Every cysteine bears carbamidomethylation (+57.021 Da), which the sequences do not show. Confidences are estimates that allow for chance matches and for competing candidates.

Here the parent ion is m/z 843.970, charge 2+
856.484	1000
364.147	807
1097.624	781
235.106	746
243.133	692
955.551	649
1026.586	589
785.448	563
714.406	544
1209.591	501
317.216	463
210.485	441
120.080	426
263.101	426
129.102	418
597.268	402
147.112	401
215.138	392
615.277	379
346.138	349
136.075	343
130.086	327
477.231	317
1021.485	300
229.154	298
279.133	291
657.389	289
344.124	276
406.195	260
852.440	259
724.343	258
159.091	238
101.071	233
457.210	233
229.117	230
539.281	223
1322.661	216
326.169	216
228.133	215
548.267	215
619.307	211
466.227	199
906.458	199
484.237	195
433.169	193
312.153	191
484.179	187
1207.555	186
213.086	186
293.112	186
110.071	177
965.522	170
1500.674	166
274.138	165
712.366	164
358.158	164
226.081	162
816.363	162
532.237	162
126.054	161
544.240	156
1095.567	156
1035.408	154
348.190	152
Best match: IEYALAAVAAGGPSVGIK (very strong)
Modifications: none | Theoretical neutral mass: 1685.9352 Da | Bond coverage: 12 of 17 | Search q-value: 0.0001 | Protein: Proteasome subunit alpha type (LOC116299572, A0A6P8I685) | Cleavage: one end was not made by the enzyme
Interpreted peaks: 856.484 = y10, 364.147 = internal EYA, 1097.624 = y13, 243.133 = b2, 955.551 = y11, 1026.586 = y12, 785.448 = y9, 714.406 = y8, 317.216 = y3, 129.102 = y1-H2O, 147.112 = y1, 215.138 = a2, 346.138 = internal EYA-H2O, 136.075 = imm(Y), 130.086 = y1-NH3, 477.231 = b4, 657.389 = y7, 406.195 = b3, 348.190 = internal YAL

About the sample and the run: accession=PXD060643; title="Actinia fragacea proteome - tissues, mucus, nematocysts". Sample: Actinia fragacea. Cleavage enzyme: trypsin. Fragmentation was carried out by HCD, with Q Exactive HF as the instrument.